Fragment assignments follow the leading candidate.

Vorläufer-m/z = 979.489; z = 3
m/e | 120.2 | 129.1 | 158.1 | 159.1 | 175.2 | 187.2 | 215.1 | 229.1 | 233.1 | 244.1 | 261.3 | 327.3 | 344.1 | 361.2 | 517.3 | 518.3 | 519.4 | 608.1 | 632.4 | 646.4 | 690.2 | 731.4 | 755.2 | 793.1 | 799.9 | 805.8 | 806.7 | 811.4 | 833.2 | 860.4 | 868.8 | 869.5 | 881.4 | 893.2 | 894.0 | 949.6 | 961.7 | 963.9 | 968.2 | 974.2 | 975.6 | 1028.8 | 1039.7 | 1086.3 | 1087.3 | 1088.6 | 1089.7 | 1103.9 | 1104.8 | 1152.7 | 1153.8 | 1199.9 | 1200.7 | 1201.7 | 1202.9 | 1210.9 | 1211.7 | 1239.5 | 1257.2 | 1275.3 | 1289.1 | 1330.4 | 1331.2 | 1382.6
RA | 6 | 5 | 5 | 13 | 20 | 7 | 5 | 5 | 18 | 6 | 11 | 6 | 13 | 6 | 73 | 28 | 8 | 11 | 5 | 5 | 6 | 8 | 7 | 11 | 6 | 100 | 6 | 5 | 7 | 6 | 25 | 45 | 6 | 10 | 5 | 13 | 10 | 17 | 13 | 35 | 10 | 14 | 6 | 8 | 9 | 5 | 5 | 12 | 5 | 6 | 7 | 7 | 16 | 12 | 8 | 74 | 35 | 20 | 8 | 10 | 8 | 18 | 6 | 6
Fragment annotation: 175.2 [y1 +R], 361.2 [y2 +W], 517.3 [y4 +GV], 632.4 [y5 +D], 731.4 [y6 +V], 860.4 [y7 +E], 1200.7 [y10 +ILN], 793.1 [y13 2+ +RLD], 893.2 [y15 2+ +AE], 963.9 [y17 2+ +AA], 1028.8 [y18 2+ +E], 1086.3 [y19 2+ +D], 805.8 [y21 3+ +SR], 261.3 [b2 +FI], 881.4 [b7], 811.4 [b14 2+], 868.8 [b15 2+ +D], 1103.9 [b19 2+], 1210.9 [b21 2+ +VD], 1239.5 [b22 2+ +G], 1289.1 [b23 2+ +V], 158.1 [y1-NH3], 344.1 [y2-NH3], 233.1 [a2], 159.1 [immonium W], 518.3 [y4 isotope], 1201.7 [y10 isotope]
Leading candidate: FIFDSRDEAAAERLDILNEVDGVWR
Match probability: 99%
Other candidates: n/a
Theoretical neutral mass: 2935.4464 Da
Share of listed intensity explained: 59%
Cleavages seen: 16 of 24
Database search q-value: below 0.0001
Protein: succinate dehydrogenase (sdhB, I7G4J1)
Organism: Mycolicibacterium smegmatis
Neutral mass: 2935.445 Da
Residues the ladder does not order: F1-I2, F3-D4, S5-R6, A11-E12, R13-L14, I16-N18

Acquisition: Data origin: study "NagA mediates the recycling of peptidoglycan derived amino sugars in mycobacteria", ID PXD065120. Sample from Mycolicibacterium smegmatis. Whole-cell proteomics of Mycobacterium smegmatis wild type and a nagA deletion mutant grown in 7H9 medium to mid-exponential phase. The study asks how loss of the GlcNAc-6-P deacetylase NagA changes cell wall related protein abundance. Cleaved with trypsin. Spectra from Orbitrap Fusion. Expect fragment mass errors of up to 0.5 m/z.